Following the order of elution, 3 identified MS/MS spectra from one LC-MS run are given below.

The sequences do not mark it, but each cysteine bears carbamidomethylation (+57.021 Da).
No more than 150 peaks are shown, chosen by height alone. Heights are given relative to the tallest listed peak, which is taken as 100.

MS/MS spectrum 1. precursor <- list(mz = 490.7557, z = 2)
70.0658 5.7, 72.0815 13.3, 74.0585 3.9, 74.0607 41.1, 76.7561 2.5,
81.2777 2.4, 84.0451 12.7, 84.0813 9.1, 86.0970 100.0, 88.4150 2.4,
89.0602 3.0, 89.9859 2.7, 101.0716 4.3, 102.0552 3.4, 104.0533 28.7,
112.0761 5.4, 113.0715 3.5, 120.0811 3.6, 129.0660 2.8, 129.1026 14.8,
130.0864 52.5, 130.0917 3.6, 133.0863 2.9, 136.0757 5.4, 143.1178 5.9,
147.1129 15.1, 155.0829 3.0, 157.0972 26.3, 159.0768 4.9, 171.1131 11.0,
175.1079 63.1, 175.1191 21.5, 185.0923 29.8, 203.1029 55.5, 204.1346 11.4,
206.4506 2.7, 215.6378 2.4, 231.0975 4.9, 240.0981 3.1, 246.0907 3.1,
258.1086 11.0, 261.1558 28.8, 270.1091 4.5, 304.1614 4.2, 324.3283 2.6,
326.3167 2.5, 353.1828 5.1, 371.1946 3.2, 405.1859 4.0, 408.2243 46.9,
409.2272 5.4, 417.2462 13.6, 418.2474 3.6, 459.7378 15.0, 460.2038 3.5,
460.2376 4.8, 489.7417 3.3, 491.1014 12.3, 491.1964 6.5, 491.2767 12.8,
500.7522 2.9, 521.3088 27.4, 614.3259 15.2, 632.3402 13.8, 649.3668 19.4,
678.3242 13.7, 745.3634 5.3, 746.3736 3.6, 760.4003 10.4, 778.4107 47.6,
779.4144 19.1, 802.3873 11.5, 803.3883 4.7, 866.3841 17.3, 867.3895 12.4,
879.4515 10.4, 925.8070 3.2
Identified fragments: 147.11 is y1, 204.13 is y2, 261.16 is y3, 408.22 is y4, 521.31 is y5, 649.37 is y6, 778.41 is y7, 879.45 is y8, 203.10 is b2, 460.20 is b4, 129.10 is y1-H2O, 130.09 is y1-NH3, 632.34 is y6-NH3, 760.40 is y7-H2O, 185.09 is b2-H2O, 74.06 is a1, 175.11 is a2, 231.10 is int(TE), 240.10 is int(EQ-H2O), 258.11 is int(EQ), 353.18 is int(EQI-H2O), 371.19 is int(EQI), 84.05 is immonium E-H2O, 84.08 is immonium K-NH3, 86.10 is immonium L/I, 101.07 is immonium Q, 102.06 is immonium E, 120.08 is immonium F, 409.23 is y4 isotope, 779.41 is y7 isotope
Shortlist:
* TTEQIFGGK (prob. 0.99)
Modifications: none; Theoretical neutral mass: 979.4975 Da; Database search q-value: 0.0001; Species: Synechocystis sp.; Neutral mass: 979.497 Da

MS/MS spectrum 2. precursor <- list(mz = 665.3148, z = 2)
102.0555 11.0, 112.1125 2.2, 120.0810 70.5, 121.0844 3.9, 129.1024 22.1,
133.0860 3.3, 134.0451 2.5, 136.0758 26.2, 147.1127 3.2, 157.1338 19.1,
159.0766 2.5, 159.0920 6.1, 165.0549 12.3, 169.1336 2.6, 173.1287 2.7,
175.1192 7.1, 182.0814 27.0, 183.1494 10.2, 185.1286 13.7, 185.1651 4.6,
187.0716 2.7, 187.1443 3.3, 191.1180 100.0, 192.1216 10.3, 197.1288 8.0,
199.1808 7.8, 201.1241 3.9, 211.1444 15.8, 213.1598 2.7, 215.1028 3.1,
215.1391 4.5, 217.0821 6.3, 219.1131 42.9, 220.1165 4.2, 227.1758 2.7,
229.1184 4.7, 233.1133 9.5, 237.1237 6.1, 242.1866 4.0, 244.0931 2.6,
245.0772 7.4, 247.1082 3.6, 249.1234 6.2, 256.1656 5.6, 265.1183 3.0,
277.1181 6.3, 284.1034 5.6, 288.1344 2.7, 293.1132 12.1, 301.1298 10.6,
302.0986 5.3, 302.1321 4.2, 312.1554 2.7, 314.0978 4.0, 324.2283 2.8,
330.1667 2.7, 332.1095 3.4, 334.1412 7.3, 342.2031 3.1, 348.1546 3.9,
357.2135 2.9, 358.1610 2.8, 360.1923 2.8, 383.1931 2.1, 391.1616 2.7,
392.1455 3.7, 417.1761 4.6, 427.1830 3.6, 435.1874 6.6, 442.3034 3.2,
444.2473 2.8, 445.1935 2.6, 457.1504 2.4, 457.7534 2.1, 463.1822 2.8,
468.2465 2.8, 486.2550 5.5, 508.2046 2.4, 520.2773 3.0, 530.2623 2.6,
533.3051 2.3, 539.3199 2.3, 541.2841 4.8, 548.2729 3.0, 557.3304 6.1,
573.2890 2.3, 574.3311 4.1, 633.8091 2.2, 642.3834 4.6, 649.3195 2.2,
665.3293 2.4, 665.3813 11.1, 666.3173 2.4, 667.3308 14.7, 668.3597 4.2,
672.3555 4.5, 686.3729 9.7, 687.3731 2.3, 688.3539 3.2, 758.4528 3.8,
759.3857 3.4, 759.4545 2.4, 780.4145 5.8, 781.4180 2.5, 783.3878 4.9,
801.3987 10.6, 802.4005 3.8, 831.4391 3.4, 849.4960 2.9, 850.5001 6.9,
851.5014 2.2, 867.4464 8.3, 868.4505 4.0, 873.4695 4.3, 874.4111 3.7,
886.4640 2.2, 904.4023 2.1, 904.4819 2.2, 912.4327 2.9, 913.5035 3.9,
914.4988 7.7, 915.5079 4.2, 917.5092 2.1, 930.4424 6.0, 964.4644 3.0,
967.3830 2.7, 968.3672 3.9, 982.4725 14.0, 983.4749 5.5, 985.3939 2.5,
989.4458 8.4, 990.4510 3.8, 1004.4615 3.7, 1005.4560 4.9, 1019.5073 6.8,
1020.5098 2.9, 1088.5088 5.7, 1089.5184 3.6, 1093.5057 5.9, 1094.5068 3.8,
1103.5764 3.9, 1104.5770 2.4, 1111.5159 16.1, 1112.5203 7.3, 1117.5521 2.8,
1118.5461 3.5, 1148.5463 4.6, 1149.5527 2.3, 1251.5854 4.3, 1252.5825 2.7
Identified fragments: 182.08 is y1, 667.33 is y5, 780.41 is y6, 867.45 is y7, 982.47 is y8, 1111.52 is y9, 219.11 is b2, 348.15 is b3, 463.18 is b4, 904.48 is b8, 1019.51 is b9, 1148.55 is b10, 293.11 is y2-H2O, 649.32 is y5-H2O, 964.46 is y8-H2O, 1093.51 is y9-H2O, 886.46 is b8-H2O, 191.12 is a2, 435.19 is a4, 173.13 is int(SL-CO), 201.12 is int(SL), 217.08 is int(ED-CO), 229.12 is int(LD), 242.19 is int(LK), 245.08 is int(ED), 249.12 is int(FE-CO), 277.12 is int(FE), 314.10 is int(EDS-H2O), 332.11 is int(EDS), 357.21 is int(KLD), 358.16 is int(LDE), 392.15 is int(FED), 442.30 is int(SLKL), 444.25 is int(DSLK), 445.19 is int(EDSL), 486.26 is int(KLDE), 102.06 is immonium E, 120.08 is immonium F, 136.08 is immonium Y, 121.08 is immonium F isotope, 192.12 is a2 isotope, 220.12 is b2 isotope, 781.42 is y6 isotope, 868.45 is y7 isotope, 983.47 is y8 isotope, 1020.51 is b9 isotope, 1094.51 is y9-H2O isotope, 1112.52 is y9 isotope, 1149.55 is b10 isotope
Shortlist:
* AFEDSLKLDEY (prob. 0.99)
Modifications: none; Theoretical neutral mass: 1328.6136 Da; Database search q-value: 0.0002; Species: Synechocystis sp.; Neutral mass: 1328.615 Da

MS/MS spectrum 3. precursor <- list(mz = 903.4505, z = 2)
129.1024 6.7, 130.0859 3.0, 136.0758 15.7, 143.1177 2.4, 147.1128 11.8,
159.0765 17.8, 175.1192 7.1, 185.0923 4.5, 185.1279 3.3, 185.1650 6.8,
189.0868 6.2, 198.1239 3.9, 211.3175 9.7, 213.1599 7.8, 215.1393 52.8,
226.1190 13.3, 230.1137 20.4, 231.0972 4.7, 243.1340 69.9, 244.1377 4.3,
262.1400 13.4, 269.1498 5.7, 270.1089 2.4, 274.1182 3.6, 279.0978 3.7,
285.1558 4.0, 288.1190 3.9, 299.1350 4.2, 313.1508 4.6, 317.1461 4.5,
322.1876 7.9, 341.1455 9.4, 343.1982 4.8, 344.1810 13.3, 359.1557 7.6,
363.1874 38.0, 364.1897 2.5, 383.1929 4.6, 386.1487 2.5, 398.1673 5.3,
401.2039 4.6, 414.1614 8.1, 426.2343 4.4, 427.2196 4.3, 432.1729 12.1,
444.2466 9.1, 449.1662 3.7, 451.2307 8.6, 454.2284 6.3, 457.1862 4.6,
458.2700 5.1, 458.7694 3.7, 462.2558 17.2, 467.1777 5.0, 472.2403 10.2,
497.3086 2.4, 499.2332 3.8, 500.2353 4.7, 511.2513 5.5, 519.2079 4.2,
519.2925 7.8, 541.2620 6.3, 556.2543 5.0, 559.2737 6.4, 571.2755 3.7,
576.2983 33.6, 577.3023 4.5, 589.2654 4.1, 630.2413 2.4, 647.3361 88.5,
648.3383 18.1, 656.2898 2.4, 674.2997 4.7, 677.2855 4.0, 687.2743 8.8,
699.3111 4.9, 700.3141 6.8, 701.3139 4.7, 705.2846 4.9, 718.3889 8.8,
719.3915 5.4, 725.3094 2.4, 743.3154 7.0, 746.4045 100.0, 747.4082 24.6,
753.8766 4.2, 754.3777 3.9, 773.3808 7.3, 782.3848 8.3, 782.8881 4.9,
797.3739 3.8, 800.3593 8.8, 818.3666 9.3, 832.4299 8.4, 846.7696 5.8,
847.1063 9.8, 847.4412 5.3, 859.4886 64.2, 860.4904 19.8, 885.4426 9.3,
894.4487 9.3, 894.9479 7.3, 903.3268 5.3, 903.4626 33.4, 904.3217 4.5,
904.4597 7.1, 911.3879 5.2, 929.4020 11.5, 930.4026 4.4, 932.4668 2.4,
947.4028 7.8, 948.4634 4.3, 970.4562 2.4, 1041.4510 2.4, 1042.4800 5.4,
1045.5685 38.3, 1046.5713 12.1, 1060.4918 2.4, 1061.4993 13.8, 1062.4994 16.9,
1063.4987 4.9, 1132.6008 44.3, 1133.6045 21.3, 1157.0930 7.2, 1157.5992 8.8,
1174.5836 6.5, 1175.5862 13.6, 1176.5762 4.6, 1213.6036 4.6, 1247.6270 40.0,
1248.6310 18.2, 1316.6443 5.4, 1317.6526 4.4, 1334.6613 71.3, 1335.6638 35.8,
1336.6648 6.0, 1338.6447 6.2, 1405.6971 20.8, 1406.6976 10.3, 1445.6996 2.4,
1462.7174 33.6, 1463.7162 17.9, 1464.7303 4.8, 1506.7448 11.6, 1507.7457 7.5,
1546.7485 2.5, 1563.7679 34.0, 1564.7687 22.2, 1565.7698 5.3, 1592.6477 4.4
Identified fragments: 147.11 is y1, 262.14 is y2, 363.19 is y3, 462.26 is y4, 576.30 is y5, 647.34 is y6, 746.40 is y7, 859.49 is y8, 1045.57 is y9, 1132.60 is y10, 1247.63 is y11, 1334.66 is y12, 1405.70 is y13, 1462.72 is y14, 1563.77 is y15, 782.38 is y15 2+, 243.13 is b2, 344.18 is b3, 401.20 is b4, 472.24 is b5, 559.27 is b6, 674.30 is b7, 947.40 is b9, 1060.49 is b10, 129.10 is y1-H2O, 130.09 is y1-NH3, 444.25 is y4-H2O, 1316.64 is y12-H2O, 1445.70 is y14-NH3, 1546.75 is y15-NH3, 773.38 is y15-H2O 2+, 383.19 is b4-H2O, 454.23 is b5-H2O, 541.26 is b6-H2O, 656.29 is b7-H2O, 743.32 is b8-H2O, 929.40 is b9-H2O, 1042.48 is b10-H2O, 215.14 is a2, 894.45 is parent-H2O 2+, 159.08 is int(TG), 185.17 is int(IV-CO), 213.16 is int(IV), 230.11 is int(TGA), 231.10 is int(ET), 270.11 is int(ETG-H2O), 274.12 is int(SW), 285.16 is int(VAN), 288.12 is int(ETG), 317.15 is int(TGAS), 359.16 is int(ETGA), 244.14 is b2 isotope, 364.19 is y3 isotope, 577.30 is y5 isotope, 648.34 is y6 isotope, 747.41 is y7 isotope, 782.89 is y15 2+ isotope, 860.49 is y8 isotope, 894.95 is parent-H2O 2+ isotope, 930.40 is b9-H2O isotope, 1046.57 is y9 isotope, 1133.60 is y10 isotope, 1248.63 is y11 isotope, 1317.65 is y12-H2O isotope, 1335.66 is y12 isotope, 1336.66 is y12 2nd isotope, 1406.70 is y13 isotope, 1463.72 is y14 isotope, 1464.73 is y14 2nd isotope, 1564.77 is y15 isotope, 1565.77 is y15 2nd isotope
Shortlist:
* LETGASDSWIVANVTDK (prob. 0.99)
Modifications: none; Theoretical neutral mass: 1804.8843 Da; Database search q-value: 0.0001; Species: Synechocystis sp.; Neutral mass: 1804.886 Da

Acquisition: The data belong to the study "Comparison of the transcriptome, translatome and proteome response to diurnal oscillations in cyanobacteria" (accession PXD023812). Species of origin: Synechocystis sp. PCC 6803 substr. GT-I. Sample details: strain: PCC 6803 substrain GT-I; material: cells; medium: BG-11; setting: turbidostat photobioreactor, artificial day-night light regime, 7% CO2. The protein sample was treated with trypsin for digestion. Note that the data were acquired on Q Exactive HF with HCD fragmentation.